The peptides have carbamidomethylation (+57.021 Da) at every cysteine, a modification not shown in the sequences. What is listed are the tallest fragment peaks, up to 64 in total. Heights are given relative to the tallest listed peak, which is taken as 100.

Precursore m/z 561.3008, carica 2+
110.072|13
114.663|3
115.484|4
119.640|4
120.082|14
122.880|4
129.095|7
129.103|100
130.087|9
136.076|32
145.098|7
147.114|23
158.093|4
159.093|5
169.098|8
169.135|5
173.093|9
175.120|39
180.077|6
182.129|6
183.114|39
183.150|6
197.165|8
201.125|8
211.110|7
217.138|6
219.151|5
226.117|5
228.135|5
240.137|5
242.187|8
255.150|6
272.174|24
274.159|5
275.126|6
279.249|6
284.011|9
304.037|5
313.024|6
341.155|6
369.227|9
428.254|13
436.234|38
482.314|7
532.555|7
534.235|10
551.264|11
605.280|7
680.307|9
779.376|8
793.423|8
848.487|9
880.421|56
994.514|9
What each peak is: 175.120 (y1 +R), 436.234 (y3 +FN), 551.264 (y4 +D), 680.307 (y5 +E), 779.376 (y6 +V), 880.421 (y7 +T), 242.187 (b2 +KL), 158.093 (y1-NH3), 534.235 (y4-NH3), 120.082 (Imm-F)
Peptide candidates:
1. KLTVEDFNR	90%
PTMs: none
Formula: C49H80N14O16
Error: -0.6 ppm
Matched intensity: 29%
Bond coverage: 6 of 8
Protein match: TAF6-like RNA polymerase II p300/CBP-associated factor-associated factor 65 kDa subunit 6L (TAF6L, Q9Y6J9)
Organism: Homo sapiens
Order taken from the database: K1-L2, F7-N8

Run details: Taxon: Homo sapiens. The sample was digested using trypsin. Which fragmentation method? HCD.